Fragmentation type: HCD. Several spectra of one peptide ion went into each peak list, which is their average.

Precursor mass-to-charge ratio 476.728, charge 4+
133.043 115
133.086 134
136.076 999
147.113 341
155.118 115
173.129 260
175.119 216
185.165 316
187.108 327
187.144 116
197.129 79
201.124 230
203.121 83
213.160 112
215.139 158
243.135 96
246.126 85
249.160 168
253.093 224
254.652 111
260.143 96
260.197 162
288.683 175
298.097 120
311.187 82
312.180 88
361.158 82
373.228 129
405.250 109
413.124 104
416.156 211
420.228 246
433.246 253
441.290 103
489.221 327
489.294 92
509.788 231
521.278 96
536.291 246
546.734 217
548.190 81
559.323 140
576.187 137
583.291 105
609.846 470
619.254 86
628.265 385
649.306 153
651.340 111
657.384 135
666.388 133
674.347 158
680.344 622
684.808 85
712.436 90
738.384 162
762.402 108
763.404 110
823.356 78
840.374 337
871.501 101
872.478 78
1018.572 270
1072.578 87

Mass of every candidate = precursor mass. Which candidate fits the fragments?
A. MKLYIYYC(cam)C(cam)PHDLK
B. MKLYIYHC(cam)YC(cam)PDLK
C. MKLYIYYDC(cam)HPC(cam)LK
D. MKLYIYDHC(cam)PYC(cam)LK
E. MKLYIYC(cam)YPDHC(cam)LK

D; MKLYIYDHC(cam)PYC(cam)LK. Number of matched b and y ions: 8 for A, 8 for B, 9 for C, 13 for D and 9 for E.

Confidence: 0.99
Interpreted peaks: 136.08 -> imm. Y, 680.34 -> y5, 628.27 -> y9++, 147.11 -> y1, 840.37 -> y6, 489.22 -> y7++, 420.23 -> y3, 536.29 -> b4, 546.73 -> y8++, 416.16 -> YDH internal, 260.20 -> y2, 576.19 -> YDHC(cam) internal, 373.23 -> b3, 133.04 -> imm. C(cam), 405.25 -> KLY internal, 583.29 -> y4, 413.12 -> DHC(cam) internal, 260.14 -> b2, 619.25 -> y9-H2O++, 684.81 -> y10++, 823.36 -> y6-NH3